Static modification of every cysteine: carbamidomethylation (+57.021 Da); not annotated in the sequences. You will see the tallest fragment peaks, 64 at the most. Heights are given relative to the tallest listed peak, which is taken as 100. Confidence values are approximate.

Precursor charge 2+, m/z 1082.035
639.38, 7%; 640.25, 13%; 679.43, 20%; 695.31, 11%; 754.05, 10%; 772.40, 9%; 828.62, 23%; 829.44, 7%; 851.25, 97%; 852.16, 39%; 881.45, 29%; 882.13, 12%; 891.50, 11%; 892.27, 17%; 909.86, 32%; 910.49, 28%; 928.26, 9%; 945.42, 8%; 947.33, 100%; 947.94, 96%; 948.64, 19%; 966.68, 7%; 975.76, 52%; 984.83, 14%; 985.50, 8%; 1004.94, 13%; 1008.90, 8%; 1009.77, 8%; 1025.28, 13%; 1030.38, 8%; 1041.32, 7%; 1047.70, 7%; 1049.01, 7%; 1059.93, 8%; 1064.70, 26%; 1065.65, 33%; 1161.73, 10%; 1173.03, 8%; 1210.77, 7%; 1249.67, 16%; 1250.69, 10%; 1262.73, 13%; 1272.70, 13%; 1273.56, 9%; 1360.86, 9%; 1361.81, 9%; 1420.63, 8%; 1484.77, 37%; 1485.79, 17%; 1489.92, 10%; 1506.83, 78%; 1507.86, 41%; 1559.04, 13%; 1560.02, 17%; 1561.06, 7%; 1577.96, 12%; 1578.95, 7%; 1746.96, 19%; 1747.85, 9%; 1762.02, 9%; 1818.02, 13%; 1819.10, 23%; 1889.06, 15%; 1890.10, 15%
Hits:
1. NVMGPSAPFTNRPDYVAAQK	confident, 99%
Modifications: none
Monoisotopic mass: 2162.0579 Da
Share of listed intensity explained: 43%
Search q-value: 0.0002
Protein: Uncharacterized protein (CHLRE_08g365692v5, A0A2K3DGU2)
Neutral mass: 2162.055 Da
Fragment annotation: y6 at 679.43, y8 +PD at 891.50, y9 +R at 1047.70, y10 +N at 1161.73, y11 +T at 1262.73, y13 +PF at 1506.83, y13++ at 754.05, y14 +A at 1577.96, y16 +PS at 1762.02, y16++ at 881.45, y17 +G at 1819.10, y18++ +M at 975.76, y19++ +V at 1025.28, b12 at 1272.70, b14 +PD at 1484.77, b16 +YV at 1746.96, b17 +A at 1818.02, b18 +A at 1889.06, y13-NH3 at 1489.92, y18-H2O++ at 966.68, b7-H2O at 639.38, b10-NH3 at 985.50, y17++ or b17++ at 909.86, b12 M+1 at 1273.56, b14 M+1 at 1485.79, y13 M+1 at 1507.86, y14 M+1 at 1578.95, b16 M+1 at 1747.85, b18 M+1 at 1890.10

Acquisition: The sample comes from Chlamydomonas reinhardtii. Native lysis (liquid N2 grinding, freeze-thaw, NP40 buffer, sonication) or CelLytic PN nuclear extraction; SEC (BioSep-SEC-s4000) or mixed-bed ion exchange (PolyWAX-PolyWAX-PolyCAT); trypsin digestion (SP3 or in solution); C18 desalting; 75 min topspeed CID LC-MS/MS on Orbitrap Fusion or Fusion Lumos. Sample conditions: run type: fraction series; strain: UTEX 2337 (cell wall-less); material: whole cells; extract: nuclear extract (CelLytic PN kit); method: size exclusion fractionation (BioSep-SEC-s4000), Orbitrap Fusion; fraction: 27. The digesting enzyme was trypsin. MS2 resolution: low (0.5 m/z tolerance).